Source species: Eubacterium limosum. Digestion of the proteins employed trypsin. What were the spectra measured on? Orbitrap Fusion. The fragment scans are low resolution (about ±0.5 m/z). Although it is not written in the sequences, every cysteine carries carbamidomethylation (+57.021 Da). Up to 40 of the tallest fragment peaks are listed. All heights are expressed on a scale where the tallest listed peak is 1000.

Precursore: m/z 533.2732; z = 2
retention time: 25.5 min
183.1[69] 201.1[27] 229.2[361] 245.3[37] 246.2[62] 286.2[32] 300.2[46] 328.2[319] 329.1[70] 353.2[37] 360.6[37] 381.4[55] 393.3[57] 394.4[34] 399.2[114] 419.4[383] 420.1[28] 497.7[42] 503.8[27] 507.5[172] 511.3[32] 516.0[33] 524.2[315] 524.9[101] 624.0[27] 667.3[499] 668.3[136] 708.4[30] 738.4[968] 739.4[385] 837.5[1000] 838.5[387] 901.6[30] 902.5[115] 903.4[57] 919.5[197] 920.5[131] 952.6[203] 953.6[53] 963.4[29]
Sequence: IDVACNFVK (0.99)
Matched intensity: 90%
Cleavages seen: 8 of 8
Precursor neutral mass: 1064.532 Da
Interpreted peaks: 246.2 is y2, 393.3 is y3, 507.5 is y4, 667.3 is y5, 738.4 is y6, 837.5 is y7, 419.4 is y7++, 952.6 is y8, 229.2 is b2, 328.2 is b3, 399.2 is b4, 919.5 is b8, 381.4 is b4-H2O, 901.6 is b8-H2O, 902.5 is b8-NH3, 201.1 is a2, 300.2 is a3, 524.2 is parent-H2O++, 668.3 is y5 13C, 739.4 is y6 13C, 838.5 is y7 13C, 903.4 is b8-NH3 13C, 920.5 is b8 13C, 953.6 is y8 13C